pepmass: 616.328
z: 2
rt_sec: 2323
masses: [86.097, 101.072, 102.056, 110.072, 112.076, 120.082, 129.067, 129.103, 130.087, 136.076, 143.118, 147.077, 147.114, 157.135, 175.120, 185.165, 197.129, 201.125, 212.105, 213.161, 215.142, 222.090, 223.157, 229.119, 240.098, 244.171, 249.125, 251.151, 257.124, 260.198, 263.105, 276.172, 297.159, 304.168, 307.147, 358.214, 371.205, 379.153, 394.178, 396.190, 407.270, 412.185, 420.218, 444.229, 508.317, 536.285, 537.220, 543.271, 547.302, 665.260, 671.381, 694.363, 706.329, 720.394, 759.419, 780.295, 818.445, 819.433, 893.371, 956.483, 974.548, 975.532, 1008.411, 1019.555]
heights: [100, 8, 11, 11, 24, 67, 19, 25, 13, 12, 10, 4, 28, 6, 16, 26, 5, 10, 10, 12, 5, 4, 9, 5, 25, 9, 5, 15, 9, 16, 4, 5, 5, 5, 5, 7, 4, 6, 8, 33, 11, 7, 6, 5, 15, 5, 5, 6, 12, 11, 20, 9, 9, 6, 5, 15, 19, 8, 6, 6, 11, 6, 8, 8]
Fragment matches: 86.097 = immonium L/I, 101.072 = immonium Q, 102.056 = a1+, 120.082 = immonium F, 129.103 = y1-H2O+, 130.087 = y1-NH3+, 136.076 = immonium Y, 147.114 = y1+, 240.098 = b2-H2O+, 249.125 = internal-TF, 260.198 = y2+, 276.172 = internal-K(fo)F-CO, 304.168 = internal-K(fo)F, 396.190 = b3-H2O+, 407.270 = y3+, 508.317 = y4+, 543.271 = b8++, 671.381 = y5+, 706.329 = b5-H2O+, 818.445 = y6+, 974.548 = y7+
Peptide call: EQK(fo)FYTFLK, probability 90%
Formula: C60H86N12O16 | Theoretical neutral mass: 1230.6285 Da | Matched intensity: 54% | Cleavages seen: 7 of 8 | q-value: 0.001 | Source protein: Glutathione peroxidase 3 (GPX3, P22352) | Position in protein: 145-153 | Species: Homo sapiens | Neutral mass: 1230.641 Da

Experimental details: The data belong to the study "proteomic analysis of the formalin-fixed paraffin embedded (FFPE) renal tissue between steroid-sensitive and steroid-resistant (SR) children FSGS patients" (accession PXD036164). Species: Homo sapiens. Recorded for this sample: material: kidney biopsy, formalin-fixed paraffin-embedded; clinical group: focal segmental glomerulosclerosis (children). Protease: trypsin. Acquisition: HCD on Q Exactive HF.